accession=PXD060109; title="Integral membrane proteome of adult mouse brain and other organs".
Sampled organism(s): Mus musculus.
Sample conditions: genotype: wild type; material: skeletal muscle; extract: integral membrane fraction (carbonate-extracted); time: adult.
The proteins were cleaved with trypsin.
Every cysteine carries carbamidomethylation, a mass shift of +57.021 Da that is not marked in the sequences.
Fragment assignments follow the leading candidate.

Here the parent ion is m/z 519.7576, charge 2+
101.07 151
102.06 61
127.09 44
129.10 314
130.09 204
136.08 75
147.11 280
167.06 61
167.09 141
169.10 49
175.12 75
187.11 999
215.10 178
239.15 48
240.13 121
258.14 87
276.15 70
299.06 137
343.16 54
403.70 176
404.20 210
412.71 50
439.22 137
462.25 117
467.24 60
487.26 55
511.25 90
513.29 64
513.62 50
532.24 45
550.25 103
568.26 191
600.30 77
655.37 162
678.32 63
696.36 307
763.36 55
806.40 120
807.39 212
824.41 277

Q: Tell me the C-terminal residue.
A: Lysine, symbol K.

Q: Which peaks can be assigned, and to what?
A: 147.11 is y1 +K | 276.15 is y2 +E | 439.22 is y3 +Y | 568.26 is y4 +E | 696.36 is y5 +K | 824.41 is y6 +Q | 412.71 is y6++ | 462.25 is y7++ +V | 215.10 is b2 +DV | 343.16 is b3 +Q | 600.30 is b5 +KE | 763.36 is b6 +Y | 129.10 is y1-H2O | 130.09 is y1-NH3 | 258.14 is y2-H2O | 550.25 is y4-H2O | 806.40 is y6-H2O | 807.39 is y6-NH3 | 403.70 is y6-H2O++ | 404.20 is y6-NH3++ | 187.11 is a2 | 511.25 is precursor-NH3++ | 101.07 is Q immonium | 102.06 is E immonium | 136.08 is Y immonium

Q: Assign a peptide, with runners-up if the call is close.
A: DVQKEYEK
Est. probability: 99%

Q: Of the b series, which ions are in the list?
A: b2, b3, b5 and b6.

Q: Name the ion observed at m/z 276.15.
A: m/z 276.15 is labelled y2, which refers to the last 2 residues (EK), charge 1+.

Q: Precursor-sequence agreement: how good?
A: Against the calculated m/z of 519.7587, the error is -2.2 ppm.

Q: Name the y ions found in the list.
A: y1, y2, y3, y4, y5, y6 and y7.